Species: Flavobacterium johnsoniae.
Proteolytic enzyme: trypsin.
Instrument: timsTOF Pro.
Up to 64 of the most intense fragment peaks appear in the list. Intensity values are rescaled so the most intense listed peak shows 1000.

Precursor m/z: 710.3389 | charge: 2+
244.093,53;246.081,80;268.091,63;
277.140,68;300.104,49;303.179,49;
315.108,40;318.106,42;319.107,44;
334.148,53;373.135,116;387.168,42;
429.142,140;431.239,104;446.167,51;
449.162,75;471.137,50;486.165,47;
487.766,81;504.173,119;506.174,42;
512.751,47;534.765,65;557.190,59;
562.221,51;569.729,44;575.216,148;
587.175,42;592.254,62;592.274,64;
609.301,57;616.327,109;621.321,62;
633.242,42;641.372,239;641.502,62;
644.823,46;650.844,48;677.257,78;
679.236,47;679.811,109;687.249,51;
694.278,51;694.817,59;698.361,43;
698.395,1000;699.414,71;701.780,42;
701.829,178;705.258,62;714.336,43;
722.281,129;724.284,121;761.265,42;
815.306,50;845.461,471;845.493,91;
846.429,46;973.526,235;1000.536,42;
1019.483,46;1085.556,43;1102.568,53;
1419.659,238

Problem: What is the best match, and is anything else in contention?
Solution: AMDEQFGPLGAQR [99%]

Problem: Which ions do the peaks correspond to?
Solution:
  303.179 y2
  431.239 y4
  641.372 y6
  698.395 y7
  845.461 y8
  973.526 y9
  1102.568 y10
  609.301 y11²⁺
  575.216 b5
  722.281 b6
  1085.556 y10-NH3
  300.104 b3-H2O
  429.142 b4-H2O
  705.258 b6-NH3
  701.829 prec-NH3²⁺
  373.135 DEQ internal

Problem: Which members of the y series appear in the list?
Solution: y2, y4, y6, y7, y8, y9, y10 and y11.

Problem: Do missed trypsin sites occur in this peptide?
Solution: Missed sites: 0.